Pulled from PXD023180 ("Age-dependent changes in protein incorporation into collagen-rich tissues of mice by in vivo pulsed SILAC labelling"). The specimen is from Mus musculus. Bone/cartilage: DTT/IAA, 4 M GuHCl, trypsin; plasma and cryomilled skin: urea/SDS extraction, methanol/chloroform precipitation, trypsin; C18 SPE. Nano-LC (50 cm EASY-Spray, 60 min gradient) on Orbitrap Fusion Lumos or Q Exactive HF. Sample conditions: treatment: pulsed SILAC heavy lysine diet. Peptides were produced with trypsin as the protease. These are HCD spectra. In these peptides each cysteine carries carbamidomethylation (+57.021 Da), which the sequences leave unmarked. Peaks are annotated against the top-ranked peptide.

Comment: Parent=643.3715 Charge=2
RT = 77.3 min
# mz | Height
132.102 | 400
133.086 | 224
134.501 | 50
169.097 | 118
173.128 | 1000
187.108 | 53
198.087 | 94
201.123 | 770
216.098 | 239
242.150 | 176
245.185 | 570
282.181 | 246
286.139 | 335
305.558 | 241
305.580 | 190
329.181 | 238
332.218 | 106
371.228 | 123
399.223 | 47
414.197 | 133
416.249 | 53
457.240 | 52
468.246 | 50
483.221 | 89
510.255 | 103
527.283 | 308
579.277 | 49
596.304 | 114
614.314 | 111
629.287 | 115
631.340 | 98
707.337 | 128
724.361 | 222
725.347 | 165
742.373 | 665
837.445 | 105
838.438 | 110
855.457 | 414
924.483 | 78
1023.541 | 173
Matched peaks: 132.102 (y1); 245.185 (y2); 332.218 (y3); 286.139 (b3); 399.223 (b4); 527.283 (b5); 614.314 (b6); 742.373 (b7); 855.457 (b8); 510.255 (b5-17); 596.304 (b6-18); 724.361 (b7-18); 725.347 (b7-17); 837.445 (b8-18); 838.438 (b8-17); 1023.541 (b10-18); 371.228 (a4); 169.097 (internal VS-18); 173.128 (internal SL-28); 187.108 (internal VS); 198.087 (internal QS-18); 201.123 (internal SL); 216.098 (internal QS); 242.150 (internal LQ); 329.181 (internal LQS); 414.197 (internal GDLQ); 457.240 (internal LQSQ)
Rank 1: IGDLQSQIVSLL
Reliability: very high, 99%
Elemental formula: C57H100N14O19 | Calculated mass: 1284.7289 Da | Precursor error: -0.4 ppm | Share of listed intensity explained: 81% | Species: Mus musculus